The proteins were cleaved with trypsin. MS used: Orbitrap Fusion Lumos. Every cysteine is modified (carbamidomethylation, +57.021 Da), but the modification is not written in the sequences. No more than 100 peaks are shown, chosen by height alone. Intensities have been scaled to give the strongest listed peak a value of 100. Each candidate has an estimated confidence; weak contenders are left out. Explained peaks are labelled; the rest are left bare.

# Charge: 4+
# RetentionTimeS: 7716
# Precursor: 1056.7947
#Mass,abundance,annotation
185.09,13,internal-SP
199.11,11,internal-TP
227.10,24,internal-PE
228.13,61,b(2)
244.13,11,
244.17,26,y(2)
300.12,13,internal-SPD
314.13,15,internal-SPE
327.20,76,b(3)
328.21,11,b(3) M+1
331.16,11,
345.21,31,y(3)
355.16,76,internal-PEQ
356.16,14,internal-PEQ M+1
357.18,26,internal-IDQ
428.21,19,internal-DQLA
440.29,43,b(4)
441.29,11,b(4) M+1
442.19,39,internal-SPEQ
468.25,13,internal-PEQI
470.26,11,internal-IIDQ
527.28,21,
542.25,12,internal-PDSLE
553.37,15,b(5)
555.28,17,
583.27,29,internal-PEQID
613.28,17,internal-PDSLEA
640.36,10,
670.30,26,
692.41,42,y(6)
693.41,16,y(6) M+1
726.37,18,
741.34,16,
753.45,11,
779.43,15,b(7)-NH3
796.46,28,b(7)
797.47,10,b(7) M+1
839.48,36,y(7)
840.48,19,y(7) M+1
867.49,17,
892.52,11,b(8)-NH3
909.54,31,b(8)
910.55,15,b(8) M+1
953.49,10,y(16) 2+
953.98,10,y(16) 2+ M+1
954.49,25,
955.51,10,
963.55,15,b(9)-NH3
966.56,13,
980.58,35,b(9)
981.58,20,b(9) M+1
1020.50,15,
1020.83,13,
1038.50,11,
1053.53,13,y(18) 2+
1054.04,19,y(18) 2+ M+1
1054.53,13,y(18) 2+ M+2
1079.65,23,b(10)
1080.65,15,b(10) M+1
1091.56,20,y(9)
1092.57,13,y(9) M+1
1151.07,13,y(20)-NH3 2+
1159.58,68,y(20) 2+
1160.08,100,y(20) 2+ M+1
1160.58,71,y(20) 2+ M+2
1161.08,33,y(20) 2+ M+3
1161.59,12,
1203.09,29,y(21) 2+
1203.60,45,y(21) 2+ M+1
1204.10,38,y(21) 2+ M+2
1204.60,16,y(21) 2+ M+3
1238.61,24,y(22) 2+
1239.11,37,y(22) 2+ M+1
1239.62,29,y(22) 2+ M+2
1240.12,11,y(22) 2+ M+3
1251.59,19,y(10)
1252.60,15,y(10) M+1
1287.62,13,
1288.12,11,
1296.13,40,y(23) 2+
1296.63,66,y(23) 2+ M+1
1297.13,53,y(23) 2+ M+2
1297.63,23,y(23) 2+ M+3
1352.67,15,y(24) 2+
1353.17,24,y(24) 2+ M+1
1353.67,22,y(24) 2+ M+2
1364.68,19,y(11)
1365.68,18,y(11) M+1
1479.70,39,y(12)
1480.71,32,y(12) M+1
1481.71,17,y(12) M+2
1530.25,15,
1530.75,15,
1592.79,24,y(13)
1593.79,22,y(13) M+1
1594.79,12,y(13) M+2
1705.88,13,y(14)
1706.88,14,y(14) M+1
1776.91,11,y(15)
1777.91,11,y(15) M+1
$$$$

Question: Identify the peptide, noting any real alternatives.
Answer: LNVIIDQLAVSPEQIDASPDSLEALIDLCHDFPHLTPK
Estimated probability: 99%